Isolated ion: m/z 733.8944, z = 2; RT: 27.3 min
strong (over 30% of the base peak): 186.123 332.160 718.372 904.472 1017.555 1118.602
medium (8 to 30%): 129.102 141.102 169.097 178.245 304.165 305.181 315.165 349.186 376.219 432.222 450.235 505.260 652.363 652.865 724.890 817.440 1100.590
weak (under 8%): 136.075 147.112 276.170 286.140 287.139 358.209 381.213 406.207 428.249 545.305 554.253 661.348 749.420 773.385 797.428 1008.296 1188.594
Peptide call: YK(cam)TISVGGVEAGTK 0.75
Measured neutral mass: 1465.774 Da
Identified fragments: y1-18 (129.102); Imm-Y (136.075); y1 (147.112); internal GVE (286.140); y3 (305.181); b2-17 (332.160); b2 (349.186); y4-18 (358.209); y4 (376.219); b3-18 (432.222); b3 (450.235); y5 (505.260); b4-18 (545.305); y13^2 (652.363); y13^2 isotope (652.865); y7 (661.348); y8 (718.372); p-18^2 (724.890); b6 (749.420); y9 (817.440); y10 (904.472); y11 (1017.555); y12-18 (1100.590); y12 (1118.602)

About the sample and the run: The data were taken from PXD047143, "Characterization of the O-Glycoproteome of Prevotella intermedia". Sample origin: Prevotella intermedia ATCC 25611 = DSM 20706. Peptides were generated by digestion with trypsin. Acquired on Orbitrap Fusion Lumos.